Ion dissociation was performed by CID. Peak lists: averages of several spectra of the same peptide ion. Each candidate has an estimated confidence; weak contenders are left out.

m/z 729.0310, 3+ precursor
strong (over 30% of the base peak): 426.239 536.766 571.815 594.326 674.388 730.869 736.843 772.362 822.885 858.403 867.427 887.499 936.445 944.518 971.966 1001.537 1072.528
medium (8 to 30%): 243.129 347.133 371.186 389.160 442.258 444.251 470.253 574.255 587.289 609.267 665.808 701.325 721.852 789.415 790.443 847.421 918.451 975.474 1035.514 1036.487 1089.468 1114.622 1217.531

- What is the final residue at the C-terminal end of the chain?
  The residue is arginine (R).

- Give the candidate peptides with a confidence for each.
  IEAGVATAAALGAGGYAYHEHR (confidence 0.99)

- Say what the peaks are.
  1089.468: y9, 1217.531: y11, 609.267: y11^2+, 665.808: y12^2+, 701.325: y13^2+, 736.843: y14^2+, 772.362: y15^2+, 822.885: y16^2+, 858.403: y17^2+, 936.445: y19^2+, 971.966: y20^2+, 1036.487: y21^2+, 243.129: b2, 371.186: b4, 470.253: b5, 442.258: a5